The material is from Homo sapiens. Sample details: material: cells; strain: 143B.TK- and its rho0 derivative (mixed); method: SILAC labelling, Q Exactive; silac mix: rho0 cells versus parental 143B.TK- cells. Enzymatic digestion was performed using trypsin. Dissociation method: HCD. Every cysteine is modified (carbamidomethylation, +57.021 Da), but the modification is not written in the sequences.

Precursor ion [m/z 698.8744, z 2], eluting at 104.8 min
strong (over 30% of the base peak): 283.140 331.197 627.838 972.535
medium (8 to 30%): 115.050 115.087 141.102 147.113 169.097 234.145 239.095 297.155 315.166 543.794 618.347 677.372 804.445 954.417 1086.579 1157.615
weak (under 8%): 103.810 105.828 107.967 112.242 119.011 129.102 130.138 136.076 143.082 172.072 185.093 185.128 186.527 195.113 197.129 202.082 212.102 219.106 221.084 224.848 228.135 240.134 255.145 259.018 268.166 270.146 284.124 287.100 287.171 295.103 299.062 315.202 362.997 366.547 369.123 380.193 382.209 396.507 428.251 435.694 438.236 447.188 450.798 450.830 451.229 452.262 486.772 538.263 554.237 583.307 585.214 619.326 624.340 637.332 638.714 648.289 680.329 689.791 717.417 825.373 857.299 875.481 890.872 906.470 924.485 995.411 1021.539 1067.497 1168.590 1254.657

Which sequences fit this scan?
{"(+43.01)-VPANPASVSTVPSK": "high, 99%"}

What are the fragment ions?
- 147.113: y1
- 234.145: y2
- 331.197: y3
- 618.347: y6
- 717.417: y7
- 804.445: y8
- 875.481: y9
- 972.535: y10
- 486.772: y10++
- 1086.579: y11
- 543.794: y11++
- 1157.615: y12
- 627.838: y13++
- 143.082: b1
- 240.134: b2
- 680.329: b7
- 129.102: y1-H2O
- 619.326: y13-NH3++
- 115.087: a1
- 141.102: int(PA-CO)
- 169.097: int(PA)
- 185.093: int(PS)
- 197.129: int(VP)
- 212.102: int(NP)
- 283.140: int(PAN)
- 380.193: int(PANP)
- 451.229: int(PANPA)
- 538.263: int(PANPAS)

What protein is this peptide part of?
Mitochondrial antiviral-signaling protein (MAVS, Q7Z434), residues 312 to 325.

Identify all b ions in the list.
b1, b2 and b7.

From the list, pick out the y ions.
y1, y2, y3, y6, y7, y8, y9, y10, y11, y12 and y13.

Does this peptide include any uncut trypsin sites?
None present.